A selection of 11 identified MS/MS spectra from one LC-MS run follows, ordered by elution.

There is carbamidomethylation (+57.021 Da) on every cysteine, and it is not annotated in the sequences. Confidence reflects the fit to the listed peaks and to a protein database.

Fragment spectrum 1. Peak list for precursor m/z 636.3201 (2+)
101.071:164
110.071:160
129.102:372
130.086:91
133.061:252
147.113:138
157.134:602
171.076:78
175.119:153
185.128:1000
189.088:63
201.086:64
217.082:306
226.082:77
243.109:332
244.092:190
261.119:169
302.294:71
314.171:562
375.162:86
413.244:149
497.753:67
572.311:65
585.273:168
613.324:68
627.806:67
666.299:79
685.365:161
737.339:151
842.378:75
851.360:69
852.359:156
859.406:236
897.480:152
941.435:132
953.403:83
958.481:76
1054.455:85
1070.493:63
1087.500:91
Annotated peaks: {"immonium Q": 101.071, "y1": 133.061, "a2": 157.134, "b2": 185.128, "int. AE": 201.086, "y2-H2O": 243.109, "y2-NH3": 244.092, "y2": 261.119, "b3": 314.171, "y3": 375.162, "b4": 413.244, "b9-NH3^2": 497.753, "precursor-NH3^2": 627.806, "y7-NH3": 842.378, "y7": 859.406, "b8": 897.480, "y9-NH3": 1070.493}
Top candidate: LAEVKNNQNQN
Chance of being right: 99%
Other candidates: none
PTMs: none; Theoretical neutral mass: 1270.6266 Da; Error: -0.7 ppm; Residues whose order the peaks leave open: L1-A2, K5-Q8

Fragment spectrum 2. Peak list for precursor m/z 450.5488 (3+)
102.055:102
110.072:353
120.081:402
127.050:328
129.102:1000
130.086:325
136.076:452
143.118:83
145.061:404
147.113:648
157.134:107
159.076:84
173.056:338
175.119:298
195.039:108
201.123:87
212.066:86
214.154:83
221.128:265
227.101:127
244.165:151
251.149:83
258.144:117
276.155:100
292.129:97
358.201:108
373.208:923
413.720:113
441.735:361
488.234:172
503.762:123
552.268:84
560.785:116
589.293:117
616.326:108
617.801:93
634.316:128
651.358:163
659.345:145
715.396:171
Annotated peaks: {"immonium E": 102.055, "y1-H2O": 129.102, "y1-NH3": 130.086, "immonium Y": 136.076, "a2": 145.061, "y1": 147.113, "b2": 173.056, "b3-H2O": 212.066, "int. PE": 227.101, "y2-H2O": 258.144, "y2": 276.155, "int. YQ": 292.129, "y6^2": 358.201, "y3": 373.208, "y7-NH3^2": 413.720, "y4": 488.234, "y8^2": 503.762, "y9-NH3^2": 552.268, "y9^2": 560.785, "y10^2": 589.293, "y5": 616.326, "y11^2": 617.801, "y6": 715.396}
Top candidate: DGGNYQVKDPEK
Chance of being right: 99%
Other candidates: none
PTMs: none; Theoretical neutral mass: 1348.6259 Da; Error: -1.0 ppm; Residues whose order the peaks leave open: Y5-Q6

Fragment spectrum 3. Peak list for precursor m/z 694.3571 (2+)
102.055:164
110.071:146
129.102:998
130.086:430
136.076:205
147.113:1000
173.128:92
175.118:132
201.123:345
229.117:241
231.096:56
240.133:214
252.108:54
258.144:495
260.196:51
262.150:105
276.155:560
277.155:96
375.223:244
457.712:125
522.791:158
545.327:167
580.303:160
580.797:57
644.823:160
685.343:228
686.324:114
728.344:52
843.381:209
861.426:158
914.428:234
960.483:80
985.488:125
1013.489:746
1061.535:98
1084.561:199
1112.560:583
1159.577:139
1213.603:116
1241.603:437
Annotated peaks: {"immonium E": 102.055, "y1-H2O": 129.102, "y1-NH3": 130.086, "y1": 147.113, "a2": 201.123, "b2": 229.117, "y2-H2O": 258.144, "y2": 276.155, "y3": 375.223, "b8^2": 457.712, "y9^2": 522.791, "y5": 545.327, "y10^2": 580.303, "y11^2": 644.823, "precursor-H2O^2": 685.343, "b6": 728.344, "b7": 843.381, "b8": 914.428, "a9": 985.488, "b9": 1013.489, "a10": 1084.561, "b10": 1112.560, "y10": 1159.577, "a11": 1213.603, "b11": 1241.603}
Top candidate: VEDEVRDAVVEK
Chance of being right: 98%
Other candidates: none
PTMs: none; Theoretical neutral mass: 1386.6991 Da; Error: +0.4 ppm; Residues whose order the peaks leave open: E4-R6

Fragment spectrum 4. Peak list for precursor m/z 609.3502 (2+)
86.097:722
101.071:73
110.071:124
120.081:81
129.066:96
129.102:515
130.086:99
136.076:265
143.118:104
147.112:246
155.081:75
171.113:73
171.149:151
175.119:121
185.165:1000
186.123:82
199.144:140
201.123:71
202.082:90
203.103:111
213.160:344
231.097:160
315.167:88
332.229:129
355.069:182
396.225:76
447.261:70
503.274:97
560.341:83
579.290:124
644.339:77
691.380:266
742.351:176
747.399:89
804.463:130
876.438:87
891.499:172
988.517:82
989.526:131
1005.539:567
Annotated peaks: {"immonium L/I": 86.097, "y1-H2O": 129.102, "y1-NH3": 130.086, "y1": 147.112, "a2": 185.165, "int. GK": 186.123, "int. SI": 201.123, "int. NS": 202.082, "b2": 213.160, "int. NSI": 315.167, "y3": 332.229, "b4-H2O": 396.225, "y4": 447.261, "y9^2": 503.274, "y5": 560.341, "y6": 691.380, "y7": 804.463, "y8": 891.499, "y9-NH3": 988.517, "y9": 1005.539}
Top candidate: LVNSIMLDGKK
Chance of being right: 99%
Other candidates: none
PTMs: none; Theoretical neutral mass: 1216.6849 Da; Error: +0.7 ppm; Residues whose order the peaks leave open: L1-V2, G9-K10

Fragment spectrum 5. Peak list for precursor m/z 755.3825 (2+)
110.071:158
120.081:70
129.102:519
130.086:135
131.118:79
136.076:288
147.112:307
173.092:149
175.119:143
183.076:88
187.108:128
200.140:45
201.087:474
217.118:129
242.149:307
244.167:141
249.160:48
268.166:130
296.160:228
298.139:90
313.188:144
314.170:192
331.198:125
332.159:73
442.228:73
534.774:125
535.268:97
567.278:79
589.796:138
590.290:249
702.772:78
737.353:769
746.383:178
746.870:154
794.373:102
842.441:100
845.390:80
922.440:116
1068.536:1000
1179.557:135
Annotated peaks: {"immonium F": 120.081, "y1-H2O": 129.102, "y1-NH3": 130.086, "immonium Y": 136.076, "y1": 147.112, "a2": 173.092, "b2-H2O": 183.076, "b2": 201.087, "int. LQ": 242.149, "b3-H2O": 296.160, "int. ALQ": 313.188, "b3": 314.170, "b4": 442.228, "y8^2": 534.774, "y4": 567.278, "y9-H2O^2": 589.796, "y9-NH3^2": 590.290, "precursor-H2O^2": 746.383, "precursor-NH3^2": 746.870, "int. PEFKEY": 794.373, "y6": 842.441, "y8": 1068.536, "y9-NH3": 1179.557}
Top candidate: EALQPEFKEYQK
Chance of being right: 99%
Other candidates: none
PTMs: none; Theoretical neutral mass: 1508.7511 Da; Error: -0.4 ppm; Residues whose order the peaks leave open: E1-A2, P5-E6, F7-K8, E9-Q11

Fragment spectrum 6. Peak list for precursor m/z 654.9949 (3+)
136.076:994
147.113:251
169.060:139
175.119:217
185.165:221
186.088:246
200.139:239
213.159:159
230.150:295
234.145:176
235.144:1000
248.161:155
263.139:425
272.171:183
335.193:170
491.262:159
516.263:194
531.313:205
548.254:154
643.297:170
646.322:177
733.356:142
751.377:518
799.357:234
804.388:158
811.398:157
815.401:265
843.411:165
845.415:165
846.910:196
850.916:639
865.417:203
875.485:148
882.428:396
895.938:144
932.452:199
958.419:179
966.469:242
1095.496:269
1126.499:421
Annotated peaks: {"y1": 175.119, "b2": 200.139, "y9^2": 548.254, "y5": 643.297, "y14^2": 811.398, "y7": 843.411, "y15^2": 846.910, "b16-NH3^2": 850.916, "y16^2": 882.428, "y9": 1095.496}
Top candidate: AKAANLDAIHDTVHEMAR
Chance of being right: 90%
Other candidates: none
PTMs: none; Theoretical neutral mass: 1961.9741 Da; Error: -5.7 ppm; Residues whose order the peaks leave open: A1-K2, N5-I9, H10-D11, T12-V13, H14-A17

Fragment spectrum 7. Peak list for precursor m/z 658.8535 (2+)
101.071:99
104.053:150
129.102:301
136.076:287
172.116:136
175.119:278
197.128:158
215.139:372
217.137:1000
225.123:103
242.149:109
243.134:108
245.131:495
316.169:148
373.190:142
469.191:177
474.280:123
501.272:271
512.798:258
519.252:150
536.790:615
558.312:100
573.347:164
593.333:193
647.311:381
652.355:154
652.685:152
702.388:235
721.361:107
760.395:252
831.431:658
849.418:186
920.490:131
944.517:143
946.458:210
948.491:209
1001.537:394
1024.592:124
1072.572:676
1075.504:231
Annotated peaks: {"immonium M": 104.053, "y1": 175.119, "int. LE-CO": 215.139, "a2": 217.137, "int. LE-H2O": 225.123, "int. LAG": 242.149, "int. LE": 243.134, "b2": 245.131, "b3": 316.169, "b4": 373.190, "y4": 474.280, "y9^2": 501.272, "y10^2": 536.790, "y5": 573.347, "y11^2": 593.333, "y6": 702.388, "y7": 831.431, "y8": 944.517, "y9": 1001.537, "y10": 1072.572}
Top candidate: MLAGLEEVNKGR
Chance of being right: 99%
Other candidates: none
PTMs: none; Theoretical neutral mass: 1315.6918 Da; Error: +0.5 ppm; Residues whose order the peaks leave open: N9-G11

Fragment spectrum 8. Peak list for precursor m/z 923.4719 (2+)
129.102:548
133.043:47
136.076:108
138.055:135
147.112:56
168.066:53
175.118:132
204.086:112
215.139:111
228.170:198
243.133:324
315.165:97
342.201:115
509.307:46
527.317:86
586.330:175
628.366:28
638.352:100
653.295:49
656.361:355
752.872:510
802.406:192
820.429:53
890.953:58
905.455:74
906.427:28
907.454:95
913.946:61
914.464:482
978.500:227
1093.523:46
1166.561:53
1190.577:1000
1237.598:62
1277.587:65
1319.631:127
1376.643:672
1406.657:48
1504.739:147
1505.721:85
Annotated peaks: {"y1": 175.118, "a2": 215.139, "int. VK": 228.170, "b2": 243.133, "int. KGE": 315.165, "b3": 342.201, "b5-H2O": 509.307, "b5": 527.317, "y6": 586.330, "a6": 628.366, "b6-H2O": 638.352, "b6": 656.361, "y15^2": 752.872, "y16^2": 802.406, "y8": 820.429, "y9": 907.454, "precursor-H2O^2": 914.464, "y10": 978.500, "y11": 1093.523, "y12": 1190.577, "y13": 1319.631, "y14": 1376.643, "y15": 1504.739}
Top candidate: ELVKGEPDASSFPSGGLR
Chance of being right: 99%
Other candidates: none
PTMs: none; Theoretical neutral mass: 1844.9268 Da; Error: +1.3 ppm; Residues whose order the peaks leave open: E1-L2, S11-F12, P13-L17

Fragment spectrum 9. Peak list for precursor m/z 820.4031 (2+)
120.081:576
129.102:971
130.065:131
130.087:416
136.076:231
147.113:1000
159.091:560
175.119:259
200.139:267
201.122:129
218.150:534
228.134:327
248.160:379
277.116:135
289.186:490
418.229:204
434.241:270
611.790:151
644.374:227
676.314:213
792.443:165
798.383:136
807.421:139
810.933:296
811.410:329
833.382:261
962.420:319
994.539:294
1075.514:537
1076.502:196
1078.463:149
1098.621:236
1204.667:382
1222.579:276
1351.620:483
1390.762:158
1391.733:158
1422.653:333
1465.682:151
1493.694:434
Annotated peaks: {"immonium F": 120.081, "y1-H2O": 129.102, "y1-NH3": 130.087, "y1": 147.113, "y2-H2O": 200.139, "y2-NH3": 201.122, "y2": 218.150, "int. FE": 277.116, "y3": 289.186, "y4": 418.229, "b10^2": 611.790, "b11^2": 676.314, "y7": 807.421, "b7": 833.382, "b8": 962.420, "b9": 1075.514, "b10": 1222.579, "b11": 1351.620, "b12": 1422.653, "b13": 1493.694}
Top candidate: LTSMREDELFEAAK
Chance of being right: 99%
Other candidates: none
PTMs: none; Theoretical neutral mass: 1638.7923 Da; Error: -0.4 ppm; Residues whose order the peaks leave open: L1-D7

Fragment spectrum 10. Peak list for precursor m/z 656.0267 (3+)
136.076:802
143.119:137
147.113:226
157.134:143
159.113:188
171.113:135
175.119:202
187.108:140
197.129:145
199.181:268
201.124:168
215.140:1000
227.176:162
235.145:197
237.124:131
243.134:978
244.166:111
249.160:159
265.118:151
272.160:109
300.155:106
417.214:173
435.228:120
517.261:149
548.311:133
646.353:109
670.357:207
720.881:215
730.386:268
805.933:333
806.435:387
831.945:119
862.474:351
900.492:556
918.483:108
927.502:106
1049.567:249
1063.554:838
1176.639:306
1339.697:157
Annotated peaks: {"immonium Y": 136.076, "int. IG-CO": 143.119, "y1": 147.113, "int. IG": 171.113, "a2": 215.140, "int. TY-CO": 237.124, "b2": 243.134, "int. TY": 265.118, "int. GLT": 272.160, "int. EIG": 300.155, "int. GLTY": 435.228, "y5": 517.261, "y12^2": 670.357, "y13^2": 720.881, "y7": 730.386, "y15^2": 805.933, "y15^2 M+1": 806.435, "y16^2": 862.474, "y9": 900.492, "y17-NH3^2": 918.483, "y10": 1063.554, "y11": 1176.639, "y12": 1339.697}
Top candidate: IEIGLTYIYGIGRPSADK
Chance of being right: 99%
Other candidates: none
PTMs: none; Theoretical neutral mass: 1965.0571 Da; Error: +0.6 ppm; Residues whose order the peaks leave open: I1-E2, G4-L5, G10-I11, G12-R13, P14-D17

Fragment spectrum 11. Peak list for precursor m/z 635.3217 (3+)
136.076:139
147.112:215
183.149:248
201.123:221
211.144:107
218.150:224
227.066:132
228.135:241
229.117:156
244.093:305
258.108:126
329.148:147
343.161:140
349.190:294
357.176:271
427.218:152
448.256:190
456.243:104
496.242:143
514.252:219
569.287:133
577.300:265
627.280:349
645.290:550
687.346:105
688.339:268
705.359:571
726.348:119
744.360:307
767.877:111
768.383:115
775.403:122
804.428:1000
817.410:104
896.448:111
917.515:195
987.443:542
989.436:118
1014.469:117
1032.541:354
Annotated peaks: {"y1": 147.112, "a2": 183.149, "y2-NH3": 201.123, "b2": 211.144, "y2": 218.150, "int. VQ": 228.135, "int. DI": 229.117, "int. QD": 244.093, "int. QE": 258.108, "int. VQD": 343.161, "y3": 349.190, "int. QDI": 357.176, "b4": 427.218, "y4": 448.256, "int. VQDI": 456.243, "b5-H2O": 496.242, "b5": 514.252, "y5": 577.300, "b6-H2O": 627.280, "b6": 645.290, "y6-H2O": 687.346, "y6-NH3": 688.339, "y6": 705.359, "b7-H2O": 726.348, "b7": 744.360, "y7": 804.428, "y8": 917.515, "b9": 987.443, "y9": 1032.541}
Top candidate: PISESMVQDIVQEVMAK
Chance of being right: 99%
Other candidates: none
PTMs: none; Theoretical neutral mass: 1902.9431 Da; Error: +0.1 ppm; Residues whose order the peaks leave open: P1-I2, S3-E4

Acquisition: Proteolytic enzyme: trypsin.